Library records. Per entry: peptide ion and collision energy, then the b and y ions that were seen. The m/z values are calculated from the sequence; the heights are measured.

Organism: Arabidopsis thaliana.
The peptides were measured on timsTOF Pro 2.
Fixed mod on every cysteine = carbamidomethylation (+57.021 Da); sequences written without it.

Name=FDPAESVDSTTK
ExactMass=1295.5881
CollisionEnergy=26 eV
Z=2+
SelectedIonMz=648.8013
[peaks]
263.103 Th, 17 <b2>
650.336 Th, 75 <y6>
737.368 Th, 100 <y7>
866.410 Th, 63 <y8>
937.447 Th, 87 <y9>
1034.500 Th, 69 <y10>
//

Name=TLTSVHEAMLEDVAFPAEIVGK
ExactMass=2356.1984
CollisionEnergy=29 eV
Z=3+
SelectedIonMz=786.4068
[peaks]
316.187 Th, 41 <b3>
357.213 Th, 31 <y7++>
416.287 Th, 38 <y4>
430.747 Th, 47 <y8++>
515.800 Th, 52 <y10++>
545.329 Th, 43 <y5>
606.800 Th, 34 <b11++>
664.314 Th, 56 <b12++>
713.419 Th, 90 <y7>
713.848 Th, 27 <b13++>
749.366 Th, 100 <b14++>
822.901 Th, 47 <b15++>
839.426 Th, 16 <b8>
860.488 Th, 43 <y8>
931.525 Th, 41 <y9>
970.466 Th, 26 <b9>
971.467 Th, 34 <b18++>
978.001 Th, 31 <y18++>
1030.593 Th, 34 <y10>
1072.041 Th, 32 <y20++>
1083.550 Th, 25 <b10>
1145.620 Th, 24 <y11>
1212.593 Th, 17 <b11>
1274.663 Th, 25 <y12>
1327.620 Th, 33 <b12>
1426.688 Th, 12 <b13>
1497.725 Th, 26 <b14>
//

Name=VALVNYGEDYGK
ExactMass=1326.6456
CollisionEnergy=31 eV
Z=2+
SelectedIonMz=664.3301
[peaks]
367.198 Th, 100 <y3>
482.225 Th, 89 <y4>
668.289 Th, 88 <y6>
831.352 Th, 89 <y7>
945.395 Th, 39 <y8>
1044.463 Th, 52 <y9>
1228.584 Th, 46 <y11>
//

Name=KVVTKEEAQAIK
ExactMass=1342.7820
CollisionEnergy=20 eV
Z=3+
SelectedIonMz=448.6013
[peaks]
443.256 Th, 100 <b8++>
459.293 Th, 16 <y4>
509.282 Th, 46 <y9++>
542.803 Th, 30 <b10++>
556.382 Th, 30 <b5>
558.817 Th, 48 <y10++>
608.351 Th, 48 <y11++>
659.372 Th, 15 <y6>
916.510 Th, 19 <y8>
//

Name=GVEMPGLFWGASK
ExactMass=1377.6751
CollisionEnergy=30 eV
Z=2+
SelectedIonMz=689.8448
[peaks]
286.140 Th, 97 <b3>
417.180 Th, 13 <b4>
548.283 Th, 30 <y5>
684.339 Th, 26 <b7>
695.351 Th, 73 <y6>
865.457 Th, 47 <y8>
962.509 Th, 100 <y9>
1093.550 Th, 82 <y10>
//

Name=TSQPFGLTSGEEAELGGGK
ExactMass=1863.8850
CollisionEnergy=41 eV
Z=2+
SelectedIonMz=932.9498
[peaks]
317.146 Th, 100 <b3>
431.261 Th, 87 <y5>
560.304 Th, 99 <y6>
618.288 Th, 18 <b6>
631.341 Th, 49 <y7>
731.372 Th, 36 <b7>
760.384 Th, 65 <y8>
919.452 Th, 60 <b9>
946.448 Th, 75 <y10>
1033.480 Th, 38 <y11>
1134.527 Th, 61 <y12>
1234.559 Th, 33 <b12>
1247.611 Th, 83 <y13>
1304.633 Th, 9 <y14>
1451.701 Th, 56 <y15>
1548.754 Th, 37 <y16>
//

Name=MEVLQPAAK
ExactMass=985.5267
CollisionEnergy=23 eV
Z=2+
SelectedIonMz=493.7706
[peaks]
218.150 Th, 26 <y2>
360.159 Th, 51 <b3>
386.240 Th, 41 <y4>
473.243 Th, 59 <b4>
514.298 Th, 31 <y5>
601.301 Th, 45 <b5>
627.382 Th, 62 <y6>
726.451 Th, 82 <y7>
840.428 Th, 32 <b8>
855.493 Th, 100 <y8>
//